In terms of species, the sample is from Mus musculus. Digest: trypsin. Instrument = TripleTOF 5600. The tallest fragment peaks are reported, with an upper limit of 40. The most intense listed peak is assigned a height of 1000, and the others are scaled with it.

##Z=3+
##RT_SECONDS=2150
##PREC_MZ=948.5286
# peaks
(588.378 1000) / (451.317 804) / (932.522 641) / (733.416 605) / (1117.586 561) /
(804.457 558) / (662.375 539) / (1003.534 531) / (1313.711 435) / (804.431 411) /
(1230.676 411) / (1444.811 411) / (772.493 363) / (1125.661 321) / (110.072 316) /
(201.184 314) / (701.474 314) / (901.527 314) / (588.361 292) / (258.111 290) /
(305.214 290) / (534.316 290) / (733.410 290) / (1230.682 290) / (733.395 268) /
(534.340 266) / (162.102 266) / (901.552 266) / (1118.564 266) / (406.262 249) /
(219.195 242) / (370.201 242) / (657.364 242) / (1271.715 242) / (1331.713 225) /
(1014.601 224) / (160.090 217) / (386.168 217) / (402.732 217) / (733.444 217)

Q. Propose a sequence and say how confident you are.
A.
1. (+304.21)-TQQAAQANITLQEQIEAIHK(+304.21)	firm

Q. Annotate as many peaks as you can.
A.
mz,ion
451.32,y1 +K(+304.21)
588.38,y2 +H
701.47,y3 +I
772.49,y4 +A
901.55,y5 +E
1271.72,y8 +EQI
406.26,b1 +(+304.21)-T
534.32,b2 +Q
662.38,b3 +Q
733.42,b4 +A
804.46,b5 +A
932.52,b6 +Q
1003.53,b7 +A
1117.59,b8 +N
1230.68,b9 +I
1331.71,b10 +T
1444.81,b11 +L
1125.66,y7-NH3
1313.71,b10-H2O
258.11,QE internal
386.17,QEQ internal
110.07,imm H
305.21,intact tag